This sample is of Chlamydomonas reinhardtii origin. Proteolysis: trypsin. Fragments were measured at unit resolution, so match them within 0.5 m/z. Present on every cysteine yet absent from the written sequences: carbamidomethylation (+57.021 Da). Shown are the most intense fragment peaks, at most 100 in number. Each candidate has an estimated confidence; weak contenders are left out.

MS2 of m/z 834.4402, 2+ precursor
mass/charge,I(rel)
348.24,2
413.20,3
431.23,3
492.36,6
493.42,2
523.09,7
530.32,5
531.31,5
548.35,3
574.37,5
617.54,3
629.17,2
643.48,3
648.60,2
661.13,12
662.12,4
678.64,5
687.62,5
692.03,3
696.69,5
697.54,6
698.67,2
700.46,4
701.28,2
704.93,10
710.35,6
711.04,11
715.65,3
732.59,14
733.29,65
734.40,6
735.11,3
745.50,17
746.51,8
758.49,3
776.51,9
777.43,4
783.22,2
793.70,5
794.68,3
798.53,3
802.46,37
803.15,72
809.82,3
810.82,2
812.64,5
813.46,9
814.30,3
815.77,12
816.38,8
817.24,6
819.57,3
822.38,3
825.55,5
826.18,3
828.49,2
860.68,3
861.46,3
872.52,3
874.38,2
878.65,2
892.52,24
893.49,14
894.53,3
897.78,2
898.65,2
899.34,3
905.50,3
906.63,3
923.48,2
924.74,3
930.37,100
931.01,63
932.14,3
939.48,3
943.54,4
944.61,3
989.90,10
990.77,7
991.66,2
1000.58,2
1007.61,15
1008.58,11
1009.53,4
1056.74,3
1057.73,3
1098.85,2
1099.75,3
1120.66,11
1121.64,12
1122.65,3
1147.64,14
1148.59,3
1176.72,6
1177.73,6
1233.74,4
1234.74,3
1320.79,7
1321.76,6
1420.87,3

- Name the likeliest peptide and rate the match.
  1. TFVSLLDM[Oxidation]PRPFTK (confidence 99%)

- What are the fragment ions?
  492.36 [y(4)], 745.50 [y(6)], 892.52 [y(7)], 1007.61 [y(8)], 1120.66 [y(9)], 1233.74 [y(10)], 1320.79 [y(11)], 661.13 [y(11)^2+], 348.24 [b(3)], 548.35 [b(5)], 776.51 [b(7)], 923.48 [b(8)], 1176.72 [b(10)], 1420.87 [b(12)], 530.32 [b(5)-H2O], 643.48 [b(6)-H2O], 758.49 [b(7)-H2O], 905.50 [b(8)-H2O], 493.42 [y(4) isotope], 746.51 [y(6) isotope], 777.43 [b(7) isotope], 893.49 [y(7) isotope], 1008.58 [y(8) isotope], 1177.73 [b(10) isotope], 1234.74 [y(10) isotope], 1321.76 [y(11) isotope]

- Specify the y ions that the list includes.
  y4, y6, y7, y8, y9, y10 and y11.

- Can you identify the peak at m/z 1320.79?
  The peak at m/z 1320.79 comes from y(11), that is, the last 11 residues (SLLDMPRPFTK), charge 1+.

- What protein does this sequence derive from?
  Selenoprotein H (CHLRE_02g120301v5, A0A2K3E3M3), residues 59 to 72.

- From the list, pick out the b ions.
  b3, b5, b7, b8, b10 and b12.